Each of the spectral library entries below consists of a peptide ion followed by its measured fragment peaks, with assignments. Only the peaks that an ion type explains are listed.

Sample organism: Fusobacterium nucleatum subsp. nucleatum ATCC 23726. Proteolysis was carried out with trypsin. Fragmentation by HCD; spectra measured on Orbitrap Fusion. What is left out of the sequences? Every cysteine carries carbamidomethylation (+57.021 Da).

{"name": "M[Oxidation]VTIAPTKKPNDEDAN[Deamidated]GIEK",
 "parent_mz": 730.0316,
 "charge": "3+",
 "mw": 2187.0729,
 "ms2": [
  {"m_z": 187.144, "i": 19, "ann": "internal TI-CO"},
  {"m_z": 215.138, "i": 16, "ann": "internal TI"},
  {"m_z": 219.116, "i": 100, "ann": "a2"},
  {"m_z": 230.148, "i": 12, "ann": "internal TK"},
  {"m_z": 247.111, "i": 57, "ann": "b2"},
  {"m_z": 257.199, "i": 9, "ann": "internal KK"},
  {"m_z": 258.145, "i": 18, "ann": "y2-H2O"},
  {"m_z": 276.156, "i": 18, "ann": "y2"},
  {"m_z": 284.159, "i": 14, "ann": "b3-CH4SO"},
  {"m_z": 327.202, "i": 30, "ann": "internal PTK"},
  {"m_z": 330.149, "i": 31, "ann": "b3-H2O"},
  {"m_z": 348.160, "i": 34, "ann": "b3"},
  {"m_z": 398.240, "i": 17, "ann": "internal APTK"},
  {"m_z": 443.233, "i": 15, "ann": "b4-H2O"},
  {"m_z": 446.262, "i": 50, "ann": "y4"},
  {"m_z": 455.297, "i": 19, "ann": "internal PTKK"},
  {"m_z": 561.291, "i": 24, "ann": "y5"},
  {"m_z": 632.327, "i": 25, "ann": "y6"},
  {"m_z": 747.356, "i": 10, "ann": "y7"},
  {"m_z": 820.401, "i": 12, "ann": "y15-NH3 2+"},
  {"m_z": 828.908, "i": 44, "ann": "y15 2+"},
  {"m_z": 829.411, "i": 49, "ann": "y15 2+ M+1"},
  {"m_z": 864.429, "i": 30, "ann": "y16 2+"},
  {"m_z": 971.501, "i": 28, "ann": "y18 2+"},
  {"m_z": 1184.501, "i": 9, "ann": "y11-H2O"},
  {"m_z": 1185.511, "i": 10, "ann": "y11-H2O M+1"},
  {"m_z": 1202.520, "i": 72, "ann": "y11"}
]}
Posterior probability: 98%

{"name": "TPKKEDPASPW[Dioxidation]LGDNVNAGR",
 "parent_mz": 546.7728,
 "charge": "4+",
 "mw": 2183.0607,
 "ms2": [
  {"m_z": 158.092, "i": 8, "ann": "y1-NH3"},
  {"m_z": 169.097, "i": 6, "ann": "internal PA"},
  {"m_z": 171.113, "i": 4, "ann": "a2"},
  {"m_z": 175.119, "i": 11, "ann": "y1"},
  {"m_z": 215.114, "i": 5, "ann": "y2-NH3"},
  {"m_z": 232.141, "i": 11, "ann": "y2"},
  {"m_z": 256.130, "i": 5, "ann": "internal PAS"},
  {"m_z": 286.147, "i": 6, "ann": "y3-NH3"},
  {"m_z": 288.134, "i": 7, "ann": "internal PW[Dioxidation]-CO"},
  {"m_z": 303.178, "i": 25, "ann": "y3"},
  {"m_z": 316.130, "i": 19, "ann": "internal PW[Dioxidation]"},
  {"m_z": 350.188, "i": 8, "ann": "b6 2+"},
  {"m_z": 400.194, "i": 21, "ann": "y4-NH3"},
  {"m_z": 403.164, "i": 4, "ann": "internal SPW[Dioxidation]"},
  {"m_z": 417.222, "i": 100, "ann": "y4"},
  {"m_z": 468.743, "i": 5, "ann": "b9-H2O 2+"},
  {"m_z": 477.748, "i": 15, "ann": "b9 2+"},
  {"m_z": 516.286, "i": 22, "ann": "y5"},
  {"m_z": 526.275, "i": 16, "ann": "b10 2+"},
  {"m_z": 601.261, "i": 8, "ann": "internal PW[Dioxidation]LGD"},
  {"m_z": 613.306, "i": 8, "ann": "y6-NH3"},
  {"m_z": 626.307, "i": 6, "ann": "b11-H2O 2+"},
  {"m_z": 630.332, "i": 18, "ann": "y6"},
  {"m_z": 635.310, "i": 26, "ann": "b11 2+"},
  {"m_z": 691.850, "i": 7, "ann": "b12 2+"},
  {"m_z": 699.363, "i": 19, "ann": "b6"},
  {"m_z": 715.303, "i": 4, "ann": "internal PW[Dioxidation]LGDN"},
  {"m_z": 720.367, "i": 4, "ann": "b13 2+"},
  {"m_z": 728.329, "i": 6, "ann": "y7-NH3"},
  {"m_z": 745.363, "i": 9, "ann": "y7"},
  {"m_z": 777.875, "i": 8, "ann": "b14 2+"},
  {"m_z": 785.350, "i": 14, "ann": "y8-NH3"},
  {"m_z": 802.374, "i": 19, "ann": "y8"},
  {"m_z": 834.891, "i": 7, "ann": "b15 2+"},
  {"m_z": 867.451, "i": 10, "ann": "b8"},
  {"m_z": 898.429, "i": 5, "ann": "y9-NH3"},
  {"m_z": 936.473, "i": 7, "ann": "b9-H2O"},
  {"m_z": 954.485, "i": 28, "ann": "b9"}
]}
Posterior probability: 90%